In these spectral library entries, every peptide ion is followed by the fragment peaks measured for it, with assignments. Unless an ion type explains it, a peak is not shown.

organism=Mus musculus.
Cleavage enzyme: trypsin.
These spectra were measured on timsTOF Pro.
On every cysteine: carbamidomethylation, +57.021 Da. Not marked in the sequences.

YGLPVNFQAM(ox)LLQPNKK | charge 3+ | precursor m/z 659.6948
221.092	2	b2
334.176	2	b3
458.238	2	internal PVNF
468.260	2	internal QPNK
486.300	15	y4
597.336	5	y5-NH3
614.356	6	y5
644.339	2	b6
657.336	4	internal PVNFQA
727.445	6	y6
813.940	3	y14-NH3++
840.527	4	y7
1058.602	5	y9
1186.661	3	y10
1383.766	5	y12-CH4SO
1430.743	3	y12-NH3
1447.771	16	y12
1546.843	9	y13
1579.891	27	y14-CH4SO
1643.895	100	y14
1756.977	17	y15
1814.008	10	y16
Probability correct: 99%

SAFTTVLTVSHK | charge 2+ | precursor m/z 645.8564
284.170	6	y2
371.198	11	y3
379.198	6	a4
407.192	5	b4
470.277	14	y4
490.230	23	b5-H2O
553.315	10	y5-H2O
571.314	62	y5
589.301	17	b6-H2O
666.396	6	y6-H2O
684.405	93	y6
702.389	5	b7-H2O
765.469	6	y7-H2O
783.472	91	y7
866.518	7	y8-H2O
884.521	100	y8
967.559	4	y9-H2O
985.567	73	y9
1132.649	33	y10
1290.701	93	p
Probability correct: 99%

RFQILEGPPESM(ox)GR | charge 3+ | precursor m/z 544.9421
329.701	2	b5++
346.657	2	y6++
379.176	4	y3
402.210	2	y4-CH4SO
432.236	9	b3
466.206	6	y4
577.241	2	y5-H2O
595.255	10	y5
628.304	28	y6-CH4SO
630.412	7	a5
641.377	2	b5-NH3
658.404	38	b5
674.296	3	y6-H2O
675.287	2	y6-NH3
692.304	98	y6
725.357	5	y7-CH4SO
759.453	9	a6
769.428	2	b6-H2O
787.443	34	b6
789.354	45	y7
816.470	7	a7
826.469	4	b7-H2O
844.468	100	b7
846.380	30	y8
958.393	2	y9-NH3
975.424	11	y9
1088.511	2	y10
Probability correct: 99%

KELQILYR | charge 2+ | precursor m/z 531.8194
240.131	2	b2-H2O
258.146	2	b2
321.156	1	y2-NH3
338.182	7	y2
353.213	4	b3-H2O
434.239	4	y3-NH3
451.263	15	y3
482.264	4	b4-NH3
484.276	2	internal ELQI
499.286	2	b4
547.321	2	y4-NH3
564.351	30	y4
584.377	2	a5
595.338	2	b5-NH3
612.369	4	b5
675.382	11	y5-NH3
692.409	50	y5
725.451	2	b6
788.467	2	y6-NH3
805.494	78	y6
916.524	7	y7-H2O
917.516	2	y7-NH3
934.534	73	y7
1062.625	100	p
Probability correct: 99%

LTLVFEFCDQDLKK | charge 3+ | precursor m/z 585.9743
310.211	17	b3-H2O
746.402	25	y6
771.391	24	y12++
821.908	23	y13++
906.432	32	y7
1053.485	77	y8
1329.614	100	y10
1428.686	63	y11
Probability correct: 99%

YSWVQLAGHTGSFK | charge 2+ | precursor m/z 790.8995
414.211	2	internal WVQ
419.175	9	b3-H2O
437.181	5	b3
508.257	6	a4
518.239	2	b4-H2O
523.275	1	y10++
536.251	5	b4
539.284	5	y5
676.334	4	y6
733.360	15	y7
777.391	4	b6
804.398	21	y8
848.432	4	b7
917.483	16	y9
1028.516	3	y10-NH3
1045.546	17	y10
1144.607	12	y11
1330.707	19	y12
1417.724	10	y13
1580.783	100	p
Probability correct: 99%